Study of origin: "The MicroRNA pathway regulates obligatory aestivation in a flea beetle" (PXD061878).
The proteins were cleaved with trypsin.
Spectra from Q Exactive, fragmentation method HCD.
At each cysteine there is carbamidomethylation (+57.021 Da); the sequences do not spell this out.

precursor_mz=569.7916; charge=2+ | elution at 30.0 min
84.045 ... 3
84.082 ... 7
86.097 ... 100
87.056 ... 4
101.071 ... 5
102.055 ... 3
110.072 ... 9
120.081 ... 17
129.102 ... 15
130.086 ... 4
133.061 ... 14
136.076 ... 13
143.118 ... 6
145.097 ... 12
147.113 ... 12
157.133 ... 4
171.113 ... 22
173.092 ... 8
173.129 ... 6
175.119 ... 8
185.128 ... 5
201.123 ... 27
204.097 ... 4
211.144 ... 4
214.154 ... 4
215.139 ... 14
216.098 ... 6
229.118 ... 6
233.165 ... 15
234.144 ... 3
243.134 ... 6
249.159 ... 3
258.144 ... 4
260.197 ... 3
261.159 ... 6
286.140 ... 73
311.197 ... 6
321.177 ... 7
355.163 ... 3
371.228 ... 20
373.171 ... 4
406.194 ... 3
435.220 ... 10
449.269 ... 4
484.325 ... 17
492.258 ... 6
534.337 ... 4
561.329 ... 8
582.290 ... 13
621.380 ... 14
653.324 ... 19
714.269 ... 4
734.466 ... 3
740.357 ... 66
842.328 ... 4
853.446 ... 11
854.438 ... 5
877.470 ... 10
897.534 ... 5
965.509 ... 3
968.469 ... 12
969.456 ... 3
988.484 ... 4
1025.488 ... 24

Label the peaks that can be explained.
* 147.11 = y(1) +K
* 234.14 = y(2) +S
* 321.18 = y(3) +S
* 435.22 = y(4) +N
* 582.29 = y(5) +F
* 653.32 = y(6) +A
* 740.36 = y(7) +S
* 853.45 = y(8) +I
* 968.47 = y(9) +D
* 1025.49 = y(10) +G
* 171.11 = b(2) +LG
* 286.14 = b(3) +D
* 129.10 = y(1)-H2O
* 130.09 = y(1)-NH3
* 143.12 = a(2)
* 258.14 = a(3)
* 173.13 = int. IS-CO
* 201.12 = int. IS
* 229.12 = int. DI
* 373.17 = int. GDIS
* 84.08 = imm. K-NH3
* 86.10 = imm. L/I
* 87.06 = imm. N
* 120.08 = imm. F

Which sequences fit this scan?
LGDISAFNSSK
P(correct): 99%
Other possibilities: none

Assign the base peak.
m/z 86.097 is labelled imm. L/I, which refers to the immonium ion of leucine or isoleucine.

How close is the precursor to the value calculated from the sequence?
Using the theoretical m/z of 569.7906, one obtains an error of +1.8 ppm.

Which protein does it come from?
Ubiquitin-like domain-containing protein (PSYICH_LOCUS4373, A0A9P0CIX8), residues 14 to 24.

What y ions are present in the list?
y1, y2, y3, y4, y5, y6, y7, y8, y9 and y10.